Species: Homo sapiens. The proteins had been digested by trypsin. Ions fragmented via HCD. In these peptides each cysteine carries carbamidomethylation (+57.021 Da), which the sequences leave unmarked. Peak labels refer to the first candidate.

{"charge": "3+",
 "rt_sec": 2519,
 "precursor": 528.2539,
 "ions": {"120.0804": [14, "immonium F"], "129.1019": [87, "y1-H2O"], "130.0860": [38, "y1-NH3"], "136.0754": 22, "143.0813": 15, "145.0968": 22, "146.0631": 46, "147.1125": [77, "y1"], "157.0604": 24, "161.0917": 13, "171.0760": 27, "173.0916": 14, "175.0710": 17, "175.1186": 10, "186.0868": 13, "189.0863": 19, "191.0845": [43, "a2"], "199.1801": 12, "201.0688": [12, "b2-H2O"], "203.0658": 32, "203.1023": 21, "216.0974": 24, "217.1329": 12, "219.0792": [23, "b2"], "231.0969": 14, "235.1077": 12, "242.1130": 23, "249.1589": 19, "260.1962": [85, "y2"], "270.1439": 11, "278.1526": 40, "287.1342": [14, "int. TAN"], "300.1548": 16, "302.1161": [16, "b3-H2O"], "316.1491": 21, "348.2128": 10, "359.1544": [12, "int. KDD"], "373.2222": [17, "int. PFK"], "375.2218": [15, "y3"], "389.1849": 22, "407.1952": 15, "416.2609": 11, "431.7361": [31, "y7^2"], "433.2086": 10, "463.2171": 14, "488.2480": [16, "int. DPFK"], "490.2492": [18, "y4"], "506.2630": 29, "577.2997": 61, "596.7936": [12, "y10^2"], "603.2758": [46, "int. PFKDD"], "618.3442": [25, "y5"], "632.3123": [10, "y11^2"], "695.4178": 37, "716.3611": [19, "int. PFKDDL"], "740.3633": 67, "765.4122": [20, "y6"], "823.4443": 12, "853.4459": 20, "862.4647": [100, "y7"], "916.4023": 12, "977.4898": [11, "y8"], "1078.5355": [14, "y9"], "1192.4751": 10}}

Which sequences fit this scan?
1. MSTANTDPFKDDLK: high

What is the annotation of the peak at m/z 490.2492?
The ion observed at m/z 490.2492 is y4. It represents the last 4 residues (DDLK), charge 1+.